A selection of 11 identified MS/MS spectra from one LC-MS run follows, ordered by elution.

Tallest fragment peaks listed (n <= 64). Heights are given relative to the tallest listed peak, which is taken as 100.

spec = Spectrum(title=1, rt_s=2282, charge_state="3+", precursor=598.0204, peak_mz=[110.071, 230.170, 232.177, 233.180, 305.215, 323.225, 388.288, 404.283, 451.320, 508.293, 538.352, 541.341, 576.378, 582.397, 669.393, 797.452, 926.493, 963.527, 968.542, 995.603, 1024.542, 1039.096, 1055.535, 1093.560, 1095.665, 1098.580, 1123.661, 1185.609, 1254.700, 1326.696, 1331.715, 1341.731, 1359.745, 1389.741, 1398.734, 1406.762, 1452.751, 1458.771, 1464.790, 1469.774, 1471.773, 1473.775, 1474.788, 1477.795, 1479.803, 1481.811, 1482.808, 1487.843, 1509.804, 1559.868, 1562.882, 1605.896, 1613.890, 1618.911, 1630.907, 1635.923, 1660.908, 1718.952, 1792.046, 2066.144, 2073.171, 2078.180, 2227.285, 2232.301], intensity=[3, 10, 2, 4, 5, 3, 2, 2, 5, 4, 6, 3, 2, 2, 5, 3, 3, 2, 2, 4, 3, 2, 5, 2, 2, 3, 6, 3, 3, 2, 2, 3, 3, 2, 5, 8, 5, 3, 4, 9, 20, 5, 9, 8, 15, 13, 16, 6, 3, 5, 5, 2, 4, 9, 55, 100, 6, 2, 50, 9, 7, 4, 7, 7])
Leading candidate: [TMTpro]-K[TMTpro]EEQMSK[TMTpro] - good
Molecular formula: C59[13C]21H137N13[15N]6O23S
Species: Rattus norvegicus
Neutral mass: 1791.039 Da
Ions assigned:
305.215: intact tag
451.320: y1
538.352: y2
669.393: y3
797.452: y4
926.493: y5
995.603: b3
1055.535: y6
1095.665: a4
1123.661: b4
1254.700: b5
1341.731: b6
1792.046: parent

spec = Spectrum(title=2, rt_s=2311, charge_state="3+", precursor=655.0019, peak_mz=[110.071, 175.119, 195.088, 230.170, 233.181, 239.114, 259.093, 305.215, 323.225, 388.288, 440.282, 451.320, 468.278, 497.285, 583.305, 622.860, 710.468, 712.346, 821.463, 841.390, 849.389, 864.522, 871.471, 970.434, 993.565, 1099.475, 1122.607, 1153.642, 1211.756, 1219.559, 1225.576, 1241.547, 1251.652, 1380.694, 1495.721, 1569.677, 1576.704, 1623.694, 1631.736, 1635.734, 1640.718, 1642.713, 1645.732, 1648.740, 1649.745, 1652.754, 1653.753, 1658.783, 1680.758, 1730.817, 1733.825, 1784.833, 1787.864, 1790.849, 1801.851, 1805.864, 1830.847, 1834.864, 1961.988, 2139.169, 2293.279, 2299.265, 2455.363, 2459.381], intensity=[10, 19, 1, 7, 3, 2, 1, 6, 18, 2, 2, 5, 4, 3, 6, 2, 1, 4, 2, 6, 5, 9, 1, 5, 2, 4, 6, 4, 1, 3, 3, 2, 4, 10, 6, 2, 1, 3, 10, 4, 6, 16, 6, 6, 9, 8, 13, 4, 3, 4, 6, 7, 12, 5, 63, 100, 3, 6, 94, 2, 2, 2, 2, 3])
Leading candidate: [TMTpro]-YDEEEEAAK[TMTpro]DR - firm
Molecular formula: C71[13C]14H133N17[15N]4O31
Species: Rattus norvegicus
Neutral mass: 1961.984 Da
Ions assigned:
175.119: y1
305.215: intact tag
440.282: a1
468.278: b1
497.285: y6^2
583.305: b2
712.346: b3
841.390: b4
864.522: y5
970.434: b5
993.565: y6
1099.475: b6
1122.607: y7
1241.547: b8
1251.652: y8
1380.694: y9
1495.721: y10

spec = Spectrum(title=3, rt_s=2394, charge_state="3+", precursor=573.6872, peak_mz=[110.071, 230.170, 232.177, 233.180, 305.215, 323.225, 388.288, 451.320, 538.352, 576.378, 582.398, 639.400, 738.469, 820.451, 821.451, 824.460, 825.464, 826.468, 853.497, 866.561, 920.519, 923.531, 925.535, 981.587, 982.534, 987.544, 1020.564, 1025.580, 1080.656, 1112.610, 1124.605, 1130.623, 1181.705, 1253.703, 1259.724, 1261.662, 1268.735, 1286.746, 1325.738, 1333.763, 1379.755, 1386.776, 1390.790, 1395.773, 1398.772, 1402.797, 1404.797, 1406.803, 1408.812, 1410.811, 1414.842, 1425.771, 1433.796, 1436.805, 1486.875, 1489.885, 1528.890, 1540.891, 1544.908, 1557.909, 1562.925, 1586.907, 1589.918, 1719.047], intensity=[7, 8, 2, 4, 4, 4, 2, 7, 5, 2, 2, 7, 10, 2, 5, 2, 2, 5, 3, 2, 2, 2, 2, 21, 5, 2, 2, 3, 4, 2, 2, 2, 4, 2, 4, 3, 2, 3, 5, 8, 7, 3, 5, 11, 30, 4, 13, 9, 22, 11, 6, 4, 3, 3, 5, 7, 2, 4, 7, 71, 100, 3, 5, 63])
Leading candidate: [TMTpro]-K[TMTpro]EDVTSK[TMTpro] - good
Molecular formula: C57[13C]21H134N12[15N]6O23
Neutral mass: 1718.040 Da
Ions assigned:
305.215: intact tag
451.320: y1
538.352: y2
639.400: y3
738.469: y4
853.497: y5
866.561: b2
981.587: b3
982.534: y6
1080.656: b4
1181.705: b5
1268.735: b6
1719.047: parent

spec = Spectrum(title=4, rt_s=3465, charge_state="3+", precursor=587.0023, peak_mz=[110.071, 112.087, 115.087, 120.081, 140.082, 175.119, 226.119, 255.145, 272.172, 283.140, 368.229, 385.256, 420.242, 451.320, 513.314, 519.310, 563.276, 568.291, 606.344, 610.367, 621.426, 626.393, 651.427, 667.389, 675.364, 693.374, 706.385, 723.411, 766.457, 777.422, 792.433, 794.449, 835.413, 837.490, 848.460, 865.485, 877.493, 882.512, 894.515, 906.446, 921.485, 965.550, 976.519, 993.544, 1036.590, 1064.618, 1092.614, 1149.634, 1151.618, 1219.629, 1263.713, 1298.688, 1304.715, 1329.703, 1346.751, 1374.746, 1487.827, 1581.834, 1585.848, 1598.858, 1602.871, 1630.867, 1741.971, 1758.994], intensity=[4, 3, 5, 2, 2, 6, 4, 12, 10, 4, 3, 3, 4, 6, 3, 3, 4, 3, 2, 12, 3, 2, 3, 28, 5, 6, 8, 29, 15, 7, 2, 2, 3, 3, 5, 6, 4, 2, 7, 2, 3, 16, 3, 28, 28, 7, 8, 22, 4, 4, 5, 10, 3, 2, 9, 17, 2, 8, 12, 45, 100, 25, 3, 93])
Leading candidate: [TMTpro]-RFDAAQVGPQIPR - firm
Molecular formula: C72[13C]7H128N22[15N]2O21
Species: Rattus norvegicus
Neutral mass: 1757.985 Da
Ions assigned:
112.087: R-NH3 immonium
120.081: F immonium
175.119: y1
226.119: int. PQ
255.145: y2-NH3
272.172: y2
283.140: int. GPQ
368.229: y3-NH3
385.256: y3
513.314: y4
610.367: y5
667.389: y6
706.385: b3-NH3
723.411: b3
766.457: y7
777.422: b4-NH3
794.449: b4
837.490: a5
848.460: b5-NH3
865.485: b5
877.493: y8-NH3
894.515: y8
965.550: y9
976.519: b6-NH3
993.544: b6
1036.590: y10
1064.618: a7
1092.614: b7
1149.634: b8
1151.618: y11
1298.688: y12
1346.751: a10
1374.746: b10
1487.827: b11
1758.994: parent

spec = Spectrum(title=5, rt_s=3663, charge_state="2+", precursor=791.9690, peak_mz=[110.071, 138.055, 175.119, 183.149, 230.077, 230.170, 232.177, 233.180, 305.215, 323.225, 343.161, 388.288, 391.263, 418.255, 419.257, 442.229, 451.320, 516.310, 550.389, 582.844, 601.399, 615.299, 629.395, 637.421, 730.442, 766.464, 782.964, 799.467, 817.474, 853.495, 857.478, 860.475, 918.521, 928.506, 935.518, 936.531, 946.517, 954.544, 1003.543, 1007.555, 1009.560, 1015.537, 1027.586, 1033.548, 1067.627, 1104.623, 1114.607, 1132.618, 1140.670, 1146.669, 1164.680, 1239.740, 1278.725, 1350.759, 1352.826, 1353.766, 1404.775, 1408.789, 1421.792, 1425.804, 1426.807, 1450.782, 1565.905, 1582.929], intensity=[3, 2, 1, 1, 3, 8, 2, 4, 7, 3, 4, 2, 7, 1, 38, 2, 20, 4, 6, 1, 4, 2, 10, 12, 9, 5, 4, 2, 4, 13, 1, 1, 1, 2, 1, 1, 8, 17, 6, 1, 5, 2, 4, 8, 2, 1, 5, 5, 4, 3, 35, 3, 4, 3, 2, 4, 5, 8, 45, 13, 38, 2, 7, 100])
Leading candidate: [TMTpro]-NPLTSESVK[TMTpro] - firm
Molecular formula: C57[13C]14H121N13[15N]4O22
Species: Rattus norvegicus
Neutral mass: 1581.923 Da
Ions assigned:
305.215: intact tag
391.263: a1
419.257: b1
451.320: y1
516.310: b2
550.389: y2
582.844: y8^2
601.399: a3
615.299: int. PLTSES
629.395: b3
637.421: y3
730.442: b4
766.464: y4
782.964: parent-H2O^2
799.467: b5-H2O
817.474: b5
853.495: y5
918.521: a6
928.506: b6-H2O
936.531: y6-H2O
946.517: b6
954.544: y6
1015.537: b7-H2O
1033.548: b7
1067.627: y7
1104.623: a8
1114.607: b8-H2O
1132.618: b8
1146.669: y8-H2O
1164.680: y8
1582.929: parent

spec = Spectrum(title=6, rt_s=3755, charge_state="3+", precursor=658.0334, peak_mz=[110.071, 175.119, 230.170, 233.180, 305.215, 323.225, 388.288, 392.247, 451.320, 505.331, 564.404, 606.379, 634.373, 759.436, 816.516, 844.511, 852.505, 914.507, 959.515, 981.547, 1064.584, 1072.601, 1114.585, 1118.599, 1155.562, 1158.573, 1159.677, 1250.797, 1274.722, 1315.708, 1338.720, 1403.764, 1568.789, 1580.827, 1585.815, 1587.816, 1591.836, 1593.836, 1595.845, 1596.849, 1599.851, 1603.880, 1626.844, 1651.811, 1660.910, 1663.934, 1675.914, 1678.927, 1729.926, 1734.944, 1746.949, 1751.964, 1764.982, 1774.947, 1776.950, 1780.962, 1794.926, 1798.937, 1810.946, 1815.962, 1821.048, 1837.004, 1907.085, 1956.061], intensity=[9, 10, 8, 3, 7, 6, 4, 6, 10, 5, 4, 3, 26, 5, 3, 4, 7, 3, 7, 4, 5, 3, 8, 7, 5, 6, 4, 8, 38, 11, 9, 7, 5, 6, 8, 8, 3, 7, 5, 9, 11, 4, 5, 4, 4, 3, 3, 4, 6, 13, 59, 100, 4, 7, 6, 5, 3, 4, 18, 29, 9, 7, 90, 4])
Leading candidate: [TMTpro]-SLEPLM[Oxidation]EMNK[TMTpro]R - good
Molecular formula: C72[13C]14H148N18[15N]4O25S2
Species: Rattus norvegicus
Neutral mass: 1971.078 Da
Ions assigned:
175.119: y1
305.215: intact tag
392.247: b1
505.331: b2
606.379: a3
634.373: b3
816.516: a5
844.511: b5
852.505: y4
981.547: y5
1064.584: y6-CH4SO
1274.722: y8-CH4SO
1338.720: y8
1403.764: y9-CH4SO
1780.962: b10-NH3

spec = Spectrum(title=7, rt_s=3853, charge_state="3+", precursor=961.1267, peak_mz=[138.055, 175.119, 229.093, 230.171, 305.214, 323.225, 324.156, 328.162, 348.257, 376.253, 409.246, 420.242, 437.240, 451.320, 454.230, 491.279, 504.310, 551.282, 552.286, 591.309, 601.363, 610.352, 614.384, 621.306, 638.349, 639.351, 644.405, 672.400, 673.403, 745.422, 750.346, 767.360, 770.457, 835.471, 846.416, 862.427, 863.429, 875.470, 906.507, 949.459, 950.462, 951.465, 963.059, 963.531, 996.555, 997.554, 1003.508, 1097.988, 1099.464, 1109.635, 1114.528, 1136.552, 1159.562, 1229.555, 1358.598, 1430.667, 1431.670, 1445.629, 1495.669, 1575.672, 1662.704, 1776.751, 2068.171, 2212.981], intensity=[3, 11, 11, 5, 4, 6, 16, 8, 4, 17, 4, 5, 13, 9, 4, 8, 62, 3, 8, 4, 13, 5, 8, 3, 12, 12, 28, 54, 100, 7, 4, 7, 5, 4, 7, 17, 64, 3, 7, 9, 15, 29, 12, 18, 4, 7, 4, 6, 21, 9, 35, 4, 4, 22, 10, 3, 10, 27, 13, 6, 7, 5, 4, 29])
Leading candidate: [TMTpro]-AQPAPPELNSESEDYSPSSSETVR - good
Molecular formula: C115[13C]7H190N30[15N]2O48
Species: Rattus norvegicus
Neutral mass: 2880.358 Da
Ions assigned:
175.119: y1
305.214: intact tag
324.156: int. PPE
348.257: a1
376.253: b1
437.240: int. PPEL
454.230: int. PELN
504.310: b2
551.282: int. PPELN
591.309: y5
601.363: b3
644.405: a4
672.400: b4
862.427: y8
949.459: y9

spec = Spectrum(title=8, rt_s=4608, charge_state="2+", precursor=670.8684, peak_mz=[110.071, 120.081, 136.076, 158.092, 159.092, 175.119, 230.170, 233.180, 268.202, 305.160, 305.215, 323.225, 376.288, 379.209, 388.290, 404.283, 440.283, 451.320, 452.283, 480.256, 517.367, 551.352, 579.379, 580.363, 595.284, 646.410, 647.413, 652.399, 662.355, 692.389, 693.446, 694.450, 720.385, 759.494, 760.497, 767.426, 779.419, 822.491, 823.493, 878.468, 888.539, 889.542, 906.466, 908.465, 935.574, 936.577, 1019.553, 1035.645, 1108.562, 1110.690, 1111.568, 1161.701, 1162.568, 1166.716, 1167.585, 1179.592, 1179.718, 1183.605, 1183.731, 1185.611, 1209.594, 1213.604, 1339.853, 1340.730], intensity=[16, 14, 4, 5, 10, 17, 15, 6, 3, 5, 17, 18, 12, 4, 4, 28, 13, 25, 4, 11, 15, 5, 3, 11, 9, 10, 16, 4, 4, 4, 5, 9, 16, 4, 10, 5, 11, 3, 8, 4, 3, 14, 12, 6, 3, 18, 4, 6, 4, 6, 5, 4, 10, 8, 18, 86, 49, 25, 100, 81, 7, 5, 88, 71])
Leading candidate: [TMTpro]-QESAWIFR - good
Molecular formula: C56[13C]7H94N14[15N]2O16
Species: Rattus norvegicus
Neutral mass: 1339.722 Da
Ions assigned:
120.081: F immonium
158.092: y1-NH3
159.092: W immonium
175.119: y1
305.160: y2-NH3
305.215: intact tag
662.355: parent-NH3^2
692.389: y5
720.385: b4
779.419: y6
878.468: a5
906.466: b5
908.465: y7
1019.553: b6
1340.730: parent

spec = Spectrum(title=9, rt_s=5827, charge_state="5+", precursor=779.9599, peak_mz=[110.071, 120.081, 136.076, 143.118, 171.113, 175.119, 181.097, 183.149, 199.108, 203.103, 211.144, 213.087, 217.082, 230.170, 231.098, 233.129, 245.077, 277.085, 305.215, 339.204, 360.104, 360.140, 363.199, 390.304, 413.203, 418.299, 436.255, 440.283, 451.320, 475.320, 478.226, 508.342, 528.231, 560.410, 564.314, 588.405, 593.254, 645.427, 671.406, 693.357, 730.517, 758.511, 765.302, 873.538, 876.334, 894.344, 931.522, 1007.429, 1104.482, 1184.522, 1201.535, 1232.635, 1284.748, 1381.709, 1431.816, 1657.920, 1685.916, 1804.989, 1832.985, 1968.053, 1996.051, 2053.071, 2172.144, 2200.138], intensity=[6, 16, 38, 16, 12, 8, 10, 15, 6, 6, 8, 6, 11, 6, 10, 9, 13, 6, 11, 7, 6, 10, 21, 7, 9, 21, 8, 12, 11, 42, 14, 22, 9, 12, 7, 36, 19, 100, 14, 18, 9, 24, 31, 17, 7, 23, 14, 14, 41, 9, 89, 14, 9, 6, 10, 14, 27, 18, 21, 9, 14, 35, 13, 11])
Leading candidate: [TMTpro]-LGLGIDEDDPTVDDTSAAVTEEM[Oxidation]PPLEGDDDTSR - good
Molecular formula: C154[13C]7H256N38[15N]2O69S
Neutral mass: 3894.763 Da
Ions assigned:
143.118: int. GL-CO
171.113: int. GL
175.119: y1
181.097: int. PT-H2O
183.149: int. PL-CO
199.108: int. PT
203.103: int. TE-CO
211.144: int. PL
213.087: int. DP
217.082: int. DT
231.098: int. TE
245.077: int. DE
277.085: int. EM[Oxidation]
305.215: intact tag
360.104: int. DED
360.140: int. TEE
363.199: y3
390.304: a1
413.203: int. DPTV
418.299: b1
475.320: b2
478.226: y4
528.231: int. PTVDD
560.410: a3
588.405: b3
593.254: y5
645.427: b4
730.517: a5
758.511: b5
765.302: y7
873.538: b6
876.334: y8-H2O
894.344: y8
1007.429: y9
1104.482: y10
1201.535: y11
1232.635: b9

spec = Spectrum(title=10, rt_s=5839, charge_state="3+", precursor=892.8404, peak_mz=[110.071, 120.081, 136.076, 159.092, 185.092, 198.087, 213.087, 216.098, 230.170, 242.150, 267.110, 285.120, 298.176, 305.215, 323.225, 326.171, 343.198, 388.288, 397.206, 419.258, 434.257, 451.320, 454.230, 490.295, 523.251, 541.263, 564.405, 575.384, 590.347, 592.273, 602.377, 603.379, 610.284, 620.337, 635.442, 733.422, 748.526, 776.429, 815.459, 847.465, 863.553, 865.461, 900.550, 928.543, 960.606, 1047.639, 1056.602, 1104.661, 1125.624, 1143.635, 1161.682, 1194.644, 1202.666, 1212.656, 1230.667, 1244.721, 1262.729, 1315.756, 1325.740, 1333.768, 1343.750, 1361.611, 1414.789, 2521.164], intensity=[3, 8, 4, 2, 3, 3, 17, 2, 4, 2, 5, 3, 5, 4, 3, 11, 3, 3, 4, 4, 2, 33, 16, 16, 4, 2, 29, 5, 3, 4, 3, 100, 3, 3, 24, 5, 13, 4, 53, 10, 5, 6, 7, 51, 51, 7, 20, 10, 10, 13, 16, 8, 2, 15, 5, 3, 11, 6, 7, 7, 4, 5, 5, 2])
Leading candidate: [TMTpro]-NALPDIQSSLATGGSPDLALK[TMTpro] - firm
Molecular formula: C105[13C]14H200N26[15N]4O38
Species: Rattus norvegicus
Neutral mass: 2675.499 Da
Ions assigned:
185.092: int. SP
198.087: int. QS-H2O
213.087: int. PD
216.098: int. QS
242.150: int. IQ
305.215: intact tag
326.171: int. LPD
343.198: int. LATG
397.206: int. ALPD
419.258: b1
451.320: y1
454.230: int. PDIQ
490.295: b2
541.263: int. PDIQS
564.405: y2
575.384: a3
603.379: b3
635.442: y3
748.526: y4
815.459: b5
863.553: y5
900.550: a6
928.543: b6
960.606: y6
1047.639: y7
1056.602: b7
1104.661: y8
1125.624: b8-H2O
1143.635: b8
1161.682: y9
1202.666: a9
1212.656: b9-H2O
1230.667: b9
1244.721: y10-H2O
1262.729: y10
1315.756: y11-H2O
1325.740: b10-H2O
1333.768: y11
1343.750: b10
1414.789: b11

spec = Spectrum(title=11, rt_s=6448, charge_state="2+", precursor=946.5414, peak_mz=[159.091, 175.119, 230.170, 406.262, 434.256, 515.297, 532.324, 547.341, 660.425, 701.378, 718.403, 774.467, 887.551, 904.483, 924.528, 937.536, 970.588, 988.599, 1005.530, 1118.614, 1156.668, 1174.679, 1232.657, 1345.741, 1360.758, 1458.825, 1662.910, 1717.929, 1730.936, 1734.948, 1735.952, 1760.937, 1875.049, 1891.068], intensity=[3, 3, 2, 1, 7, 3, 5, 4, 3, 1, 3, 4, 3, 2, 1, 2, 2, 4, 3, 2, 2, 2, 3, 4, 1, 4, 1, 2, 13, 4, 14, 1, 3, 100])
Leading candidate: [TMTpro]-EILNLTWWPLFR - firm
Molecular formula: C87[13C]7H139N19[15N]2O20
Neutral mass: 1891.068 Da
Ions assigned:
159.091: W immonium
175.119: y1
406.262: a1
434.256: b1
515.297: y4-NH3
532.324: y4
547.341: b2
660.425: b3
701.378: y5-NH3
718.403: y5
774.467: b4
887.551: b5
904.483: y6
937.536: parent-H2O^2
970.588: b6-H2O
988.599: b6
1005.530: y7
1118.614: y8
1156.668: b7-H2O
1174.679: b7
1232.657: y9
1345.741: y10
1360.758: b8
1458.825: y11

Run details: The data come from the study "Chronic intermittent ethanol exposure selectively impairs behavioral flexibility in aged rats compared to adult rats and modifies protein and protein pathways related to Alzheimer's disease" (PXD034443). The material is from Rattus norvegicus. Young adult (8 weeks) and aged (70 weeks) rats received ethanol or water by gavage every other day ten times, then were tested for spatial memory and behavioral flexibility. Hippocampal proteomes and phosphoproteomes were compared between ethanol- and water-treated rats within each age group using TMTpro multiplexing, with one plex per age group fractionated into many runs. Conditions of this sample: material: hippocampus; time: young adult (8 weeks old at start); tmt mix: ethanol gavage and water gavage rats; fraction: 5. The digest was prepared with trypsin. Instrument | Q Exactive HF.